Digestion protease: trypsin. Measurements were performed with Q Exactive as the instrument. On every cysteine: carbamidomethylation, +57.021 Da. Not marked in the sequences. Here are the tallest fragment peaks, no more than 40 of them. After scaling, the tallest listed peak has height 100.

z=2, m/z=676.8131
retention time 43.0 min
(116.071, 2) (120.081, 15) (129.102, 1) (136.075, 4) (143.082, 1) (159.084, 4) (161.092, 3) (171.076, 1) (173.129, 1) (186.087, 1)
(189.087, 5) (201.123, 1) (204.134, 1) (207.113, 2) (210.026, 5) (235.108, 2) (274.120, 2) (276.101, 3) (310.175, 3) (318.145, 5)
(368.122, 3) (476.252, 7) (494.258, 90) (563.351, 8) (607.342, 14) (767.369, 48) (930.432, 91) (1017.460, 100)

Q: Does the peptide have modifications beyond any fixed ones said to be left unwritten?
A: None to report.

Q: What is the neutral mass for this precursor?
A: 1351.612 Da, i.e. (m/z − 1.00728) × 2.

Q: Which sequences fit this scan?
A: STFSYCLPSYK, high

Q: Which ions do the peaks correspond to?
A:
m/z 310.175: y2
m/z 494.258: y4
m/z 607.342: y5
m/z 767.369: y6
m/z 930.432: y7
m/z 1017.460: y8
m/z 189.087: b2
m/z 129.102: y1-H2O
m/z 476.252: y4-H2O
m/z 171.076: b2-H2O
m/z 318.145: b3-H2O
m/z 161.092: a2
m/z 207.113: internal FS-CO
m/z 235.108: internal FS
m/z 274.120: internal CL
m/z 120.081: Imm-F
m/z 136.075: Imm-Y

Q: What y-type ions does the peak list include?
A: y2, y4, y5, y6, y7 and y8.

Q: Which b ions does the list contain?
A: b2.

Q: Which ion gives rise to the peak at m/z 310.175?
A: The m/z 310.175 peak is y2, meaning the last 2 residues (YK), charge 1+.